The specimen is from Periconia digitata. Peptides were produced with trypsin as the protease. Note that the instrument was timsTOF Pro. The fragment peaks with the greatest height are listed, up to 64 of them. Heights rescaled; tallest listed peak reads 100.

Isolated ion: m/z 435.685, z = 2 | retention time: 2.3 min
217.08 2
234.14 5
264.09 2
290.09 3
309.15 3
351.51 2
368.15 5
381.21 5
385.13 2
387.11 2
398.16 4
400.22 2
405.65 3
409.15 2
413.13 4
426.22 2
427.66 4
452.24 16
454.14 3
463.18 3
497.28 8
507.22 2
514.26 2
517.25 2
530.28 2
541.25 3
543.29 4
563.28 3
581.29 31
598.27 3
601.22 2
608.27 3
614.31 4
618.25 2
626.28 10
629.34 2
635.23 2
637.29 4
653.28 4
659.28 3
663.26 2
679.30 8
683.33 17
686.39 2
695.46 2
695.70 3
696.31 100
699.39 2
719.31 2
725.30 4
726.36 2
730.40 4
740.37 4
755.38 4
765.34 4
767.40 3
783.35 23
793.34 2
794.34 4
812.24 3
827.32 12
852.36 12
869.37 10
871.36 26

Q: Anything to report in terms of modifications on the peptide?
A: No modification to report.

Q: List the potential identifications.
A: {"SSDEAFSK": 0.90}

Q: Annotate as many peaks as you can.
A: {"234.14": "y2+", "381.21": "y3+", "452.24": "y4+", "581.29": "y5+", "696.31": "y6+", "783.35": "y7+", "290.09": "b3+", "563.28": "y5-H2O+", "679.30": "y6-NH3+", "765.34": "y7-H2O+"}

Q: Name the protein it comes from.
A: non-chaperonin molecular chaperone ATPase (PDIGIT_LOCUS2044, A0A9W4U319), residues 532 to 539.

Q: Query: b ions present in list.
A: b3.

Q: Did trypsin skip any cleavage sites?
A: Zero.